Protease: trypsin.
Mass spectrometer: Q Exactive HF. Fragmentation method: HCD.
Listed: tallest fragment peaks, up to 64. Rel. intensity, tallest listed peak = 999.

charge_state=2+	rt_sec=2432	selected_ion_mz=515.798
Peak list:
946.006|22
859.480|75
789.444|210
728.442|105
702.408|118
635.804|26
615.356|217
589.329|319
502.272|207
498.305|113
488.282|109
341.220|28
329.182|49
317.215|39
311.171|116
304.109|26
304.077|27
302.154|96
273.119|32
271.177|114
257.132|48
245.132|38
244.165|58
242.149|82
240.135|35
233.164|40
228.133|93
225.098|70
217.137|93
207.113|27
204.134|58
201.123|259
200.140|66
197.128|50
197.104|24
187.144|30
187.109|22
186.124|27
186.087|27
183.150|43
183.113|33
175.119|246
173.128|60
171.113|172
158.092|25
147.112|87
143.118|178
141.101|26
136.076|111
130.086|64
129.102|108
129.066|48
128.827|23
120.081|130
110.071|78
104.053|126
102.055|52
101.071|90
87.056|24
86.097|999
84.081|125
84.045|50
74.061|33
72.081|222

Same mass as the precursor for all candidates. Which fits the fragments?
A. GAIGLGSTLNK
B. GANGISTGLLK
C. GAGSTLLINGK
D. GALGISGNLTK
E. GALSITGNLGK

The peptide is GALSITGNLGK (E).

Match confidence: very high
Ions assigned: Imm-T = 74.061 | Imm-K-NH3 = 84.081 | Imm-L/I = 86.097 | Imm-N = 87.056 | a2 = 101.071 | b2 = 129.066 | y1-H2O = 129.102 | y1-NH3 = 130.086 | y1 = 147.112 | y2-H2O = 186.124 | y2-NH3 = 187.109 | y2 = 204.134 | b3 = 242.149 | TGN internal = 273.119 | b4-H2O = 311.171 | y3 = 317.215 | b4 = 329.182 | y5 = 488.282 | y6 = 589.329 | y7 = 702.408 | y8 = 789.444